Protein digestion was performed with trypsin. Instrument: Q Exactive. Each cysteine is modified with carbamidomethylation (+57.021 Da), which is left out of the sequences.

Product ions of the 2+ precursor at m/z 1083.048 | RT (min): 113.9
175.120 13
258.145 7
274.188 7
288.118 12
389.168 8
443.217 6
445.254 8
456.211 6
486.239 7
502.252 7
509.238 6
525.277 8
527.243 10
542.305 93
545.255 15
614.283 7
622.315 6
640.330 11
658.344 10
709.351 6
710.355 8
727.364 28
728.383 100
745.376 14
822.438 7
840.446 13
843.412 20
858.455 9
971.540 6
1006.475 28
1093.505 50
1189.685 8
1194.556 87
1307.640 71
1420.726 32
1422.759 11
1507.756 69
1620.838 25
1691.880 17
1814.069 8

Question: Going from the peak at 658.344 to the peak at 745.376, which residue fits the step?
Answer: The residue matching the gap of 87.032 is serine (S), residue mass 87.032.

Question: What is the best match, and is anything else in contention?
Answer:
- GVTSEALSLLTSYDWPGNVR (99%)

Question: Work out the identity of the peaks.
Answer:
175.120: y1 +R
274.188: y2 +V
445.254: y4 +GN
542.305: y5 +P
728.383: y6 +W
843.412: y7 +D
1006.475: y8 +Y
1093.505: y9 +S
1194.556: y10 +T
1307.640: y11 +L
1420.726: y12 +L
1507.756: y13 +S
1620.838: y14 +L
1691.880: y15 +A
258.145: b3 +GVT
545.255: b6 +SEA
658.344: b7 +L
745.376: b8 +S
858.455: b9 +L
971.540: b10 +L
525.277: y5-NH3
456.211: b5-H2O
527.243: b6-H2O
640.330: b7-H2O
727.364: b8-H2O
840.446: b9-H2O
288.118: internal SEA
389.168: internal TSEA